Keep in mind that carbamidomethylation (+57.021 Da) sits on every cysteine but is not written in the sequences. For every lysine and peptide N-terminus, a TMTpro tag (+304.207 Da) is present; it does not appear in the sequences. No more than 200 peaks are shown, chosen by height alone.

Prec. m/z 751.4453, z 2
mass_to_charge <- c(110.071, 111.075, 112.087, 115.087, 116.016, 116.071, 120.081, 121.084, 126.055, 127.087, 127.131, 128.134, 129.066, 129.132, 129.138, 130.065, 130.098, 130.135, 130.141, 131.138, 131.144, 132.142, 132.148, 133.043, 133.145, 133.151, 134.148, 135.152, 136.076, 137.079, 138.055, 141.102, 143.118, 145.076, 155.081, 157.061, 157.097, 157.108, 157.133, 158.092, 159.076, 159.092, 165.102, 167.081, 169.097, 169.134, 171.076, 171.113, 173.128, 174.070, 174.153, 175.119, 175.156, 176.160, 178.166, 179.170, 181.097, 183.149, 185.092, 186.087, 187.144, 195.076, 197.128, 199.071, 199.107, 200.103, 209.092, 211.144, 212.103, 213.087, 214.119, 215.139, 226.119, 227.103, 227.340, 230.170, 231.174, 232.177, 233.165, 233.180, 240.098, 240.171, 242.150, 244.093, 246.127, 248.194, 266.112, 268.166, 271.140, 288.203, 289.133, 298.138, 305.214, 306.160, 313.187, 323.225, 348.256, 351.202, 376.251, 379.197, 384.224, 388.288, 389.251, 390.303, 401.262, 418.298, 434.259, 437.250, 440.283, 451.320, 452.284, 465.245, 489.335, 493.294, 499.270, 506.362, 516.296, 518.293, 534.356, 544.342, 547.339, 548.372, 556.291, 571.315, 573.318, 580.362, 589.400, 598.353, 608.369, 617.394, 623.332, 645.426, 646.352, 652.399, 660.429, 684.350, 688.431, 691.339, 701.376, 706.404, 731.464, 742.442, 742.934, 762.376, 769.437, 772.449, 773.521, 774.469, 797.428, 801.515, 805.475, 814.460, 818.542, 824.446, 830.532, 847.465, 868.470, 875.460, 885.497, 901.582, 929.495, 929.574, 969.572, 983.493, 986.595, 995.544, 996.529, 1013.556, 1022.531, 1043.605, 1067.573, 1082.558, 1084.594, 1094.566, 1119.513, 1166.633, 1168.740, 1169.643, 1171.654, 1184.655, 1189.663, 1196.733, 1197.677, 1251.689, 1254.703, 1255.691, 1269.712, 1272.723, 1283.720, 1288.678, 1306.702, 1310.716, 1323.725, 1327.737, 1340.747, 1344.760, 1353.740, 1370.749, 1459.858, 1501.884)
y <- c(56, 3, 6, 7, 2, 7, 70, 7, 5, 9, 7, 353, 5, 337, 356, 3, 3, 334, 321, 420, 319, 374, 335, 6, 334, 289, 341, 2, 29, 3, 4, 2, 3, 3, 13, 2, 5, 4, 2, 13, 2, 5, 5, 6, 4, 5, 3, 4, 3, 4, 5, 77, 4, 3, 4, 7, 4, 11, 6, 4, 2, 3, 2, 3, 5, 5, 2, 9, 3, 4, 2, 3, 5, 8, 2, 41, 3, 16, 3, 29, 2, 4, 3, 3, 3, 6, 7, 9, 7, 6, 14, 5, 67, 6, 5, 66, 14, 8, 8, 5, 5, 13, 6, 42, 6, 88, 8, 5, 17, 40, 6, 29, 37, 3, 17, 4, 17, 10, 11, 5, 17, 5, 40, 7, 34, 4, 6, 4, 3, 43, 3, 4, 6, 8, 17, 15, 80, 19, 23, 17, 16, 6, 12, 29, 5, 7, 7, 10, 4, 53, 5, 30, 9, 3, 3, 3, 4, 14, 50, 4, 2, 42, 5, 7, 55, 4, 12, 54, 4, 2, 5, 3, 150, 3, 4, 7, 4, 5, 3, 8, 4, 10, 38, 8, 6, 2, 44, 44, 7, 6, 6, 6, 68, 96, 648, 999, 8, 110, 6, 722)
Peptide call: LAQALQGPLMR [high]
Mods: only the fixed ones
Chemical formula: C60[13C]7H117N17[15N]2O17S
Matched intensity: 65%
Backbone bonds with an ion: 9 of 10
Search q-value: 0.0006
Protein match: Malonyl-CoA decarboxylase, mitochondrial (Mlycd, Q920F5)
Residues: 389-399
Organism: Rattus norvegicus
Measured neutral mass: 1500.876 Da
Residues whose order the peaks leave open: P8-L9
Ions assigned: 175.12 y1, 306.16 y2, 516.30 y4, 573.32 y5, 701.38 y6, 814.46 y7, 885.50 y8, 1013.56 y9, 1084.59 y10, 418.30 b1, 489.34 b2, 617.39 b3, 688.43 b4, 801.52 b5, 929.57 b6, 986.60 b7, 1196.73 b9, 157.11 y1-H2O, 158.09 y1-NH3, 289.13 y2-NH3, 499.27 y4-NH3, 556.29 y5-NH3, 684.35 y6-NH3, 797.43 y7-NH3, 868.47 y8-NH3, 996.53 y9-NH3, 1067.57 y10-NH3, 969.57 b7-NH3, 390.30 a1, 589.40 a3, 773.52 a5, 901.58 a6, 1168.74 a9, 742.44 parent-H2O++, 742.93 parent-NH3++, 1501.88 parent, 268.17 internal GPL, 271.14 internal AQA, 313.19 internal QAL, 384.22 internal AQAL, 112.09 immonium R-NH3, 305.21 whole tag, 127.13 tag reporter, 128.13 tag reporter, 129.13 tag reporter, 129.14 tag reporter, 130.14 tag reporter, 130.14 tag reporter, 131.14 tag reporter, 131.14 tag reporter, 132.14 tag reporter, 132.15 tag reporter, 133.15 tag reporter, 133.15 tag reporter, 134.15 tag reporter, 135.15 tag reporter

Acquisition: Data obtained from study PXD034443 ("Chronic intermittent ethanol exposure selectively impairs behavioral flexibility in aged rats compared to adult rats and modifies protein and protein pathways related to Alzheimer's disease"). The specimen is from Rattus norvegicus. Enzyme used for proteolysis: trypsin. The measurements were made on Q Exactive HF.